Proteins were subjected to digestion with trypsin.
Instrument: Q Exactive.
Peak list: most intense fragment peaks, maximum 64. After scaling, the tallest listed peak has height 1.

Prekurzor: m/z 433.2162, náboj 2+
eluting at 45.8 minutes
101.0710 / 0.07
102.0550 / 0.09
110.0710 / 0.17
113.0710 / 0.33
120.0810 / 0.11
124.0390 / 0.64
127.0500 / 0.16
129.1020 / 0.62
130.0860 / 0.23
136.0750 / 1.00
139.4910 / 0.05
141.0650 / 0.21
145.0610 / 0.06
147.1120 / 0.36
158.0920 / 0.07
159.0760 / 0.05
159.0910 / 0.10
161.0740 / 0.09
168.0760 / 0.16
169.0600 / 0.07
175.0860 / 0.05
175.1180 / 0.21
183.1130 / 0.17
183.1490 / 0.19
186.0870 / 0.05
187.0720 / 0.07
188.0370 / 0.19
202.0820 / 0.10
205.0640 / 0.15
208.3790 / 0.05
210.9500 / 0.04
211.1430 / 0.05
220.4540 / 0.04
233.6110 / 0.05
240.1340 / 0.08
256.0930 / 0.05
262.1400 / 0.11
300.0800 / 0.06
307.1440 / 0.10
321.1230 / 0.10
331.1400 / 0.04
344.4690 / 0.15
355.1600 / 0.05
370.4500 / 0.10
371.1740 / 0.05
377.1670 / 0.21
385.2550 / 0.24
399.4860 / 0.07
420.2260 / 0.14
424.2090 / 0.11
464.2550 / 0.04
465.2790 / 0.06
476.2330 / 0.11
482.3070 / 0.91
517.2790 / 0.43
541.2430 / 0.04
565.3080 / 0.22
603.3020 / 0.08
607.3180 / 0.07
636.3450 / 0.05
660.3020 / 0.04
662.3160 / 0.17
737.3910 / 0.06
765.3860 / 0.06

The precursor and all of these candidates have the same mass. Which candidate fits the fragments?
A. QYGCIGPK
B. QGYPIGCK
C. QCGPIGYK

Answer: B

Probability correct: 99%
Peak assignments: 147.1120 -> y1 +K, 307.1440 -> y3 +GC, 420.2260 -> y4 +I, 517.2790 -> y5 +P, 186.0870 -> b2 +QG, 129.1020 -> y1-18, 130.0860 -> y1-17, 168.0760 -> b2-18, 169.0600 -> b2-17, 331.1400 -> b3-18, 101.0710 -> a1, 158.0920 -> a2, 424.2090 -> p-18^2, 371.1740 -> PIGC internal, 136.0750 -> Imm-Y